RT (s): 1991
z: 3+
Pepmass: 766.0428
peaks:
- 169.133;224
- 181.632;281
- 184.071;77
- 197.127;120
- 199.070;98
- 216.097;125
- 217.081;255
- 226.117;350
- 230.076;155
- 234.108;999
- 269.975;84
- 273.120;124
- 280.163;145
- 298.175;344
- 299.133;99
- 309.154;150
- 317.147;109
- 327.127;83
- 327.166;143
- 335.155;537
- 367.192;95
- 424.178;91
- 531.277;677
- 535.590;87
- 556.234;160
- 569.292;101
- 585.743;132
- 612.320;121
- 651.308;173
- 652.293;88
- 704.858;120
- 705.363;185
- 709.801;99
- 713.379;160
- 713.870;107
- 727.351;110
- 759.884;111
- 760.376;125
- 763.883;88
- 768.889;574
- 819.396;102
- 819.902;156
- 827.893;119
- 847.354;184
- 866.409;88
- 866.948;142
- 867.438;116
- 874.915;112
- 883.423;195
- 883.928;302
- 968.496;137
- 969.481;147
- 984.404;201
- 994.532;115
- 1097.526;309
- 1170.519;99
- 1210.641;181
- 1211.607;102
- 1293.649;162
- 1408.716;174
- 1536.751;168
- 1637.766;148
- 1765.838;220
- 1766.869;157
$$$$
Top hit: NDPQTIEQLRQEGQQPVTSQ [good]
Formula: C94H154N30O37
Calculated mass: 2295.1091 Da
Matched intensity: 48%
Backbone bonds with an ion: 7 of 19
Measured neutral mass: 2295.107 Da
Fragment ions: {"y2-H2O": 216.097, "y2-NH3": 217.081, "b2": 230.076, "y2": 234.108, "internal PVT-H2O": 280.163, "internal PVT": 298.175, "a3": 299.133, "internal PQT-H2O": 309.154, "y3-H2O": 317.147, "b3": 327.127, "internal PQT": 327.166, "y3": 335.155, "y5": 531.277, "b5": 556.234, "internal PQTIE": 569.292, "b6-H2O": 651.308, "b6-NH3": 652.293, "b14 2+": 819.396, "b14 2+ 13C": 819.902, "b15-NH3 2+": 874.915, "b15 2+": 883.423, "b15 2+ 13C": 883.928, "b14": 1637.766, "b15": 1765.838}

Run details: Taxon: Saccharomyces cerevisiae. Conditions of this sample: strain: BY4741; material: isolated vacuoles; genotype: vps35 deletion; time: stationary phase. Cleavage enzyme: trypsin. Acquired on Orbitrap Eclipse with HCD.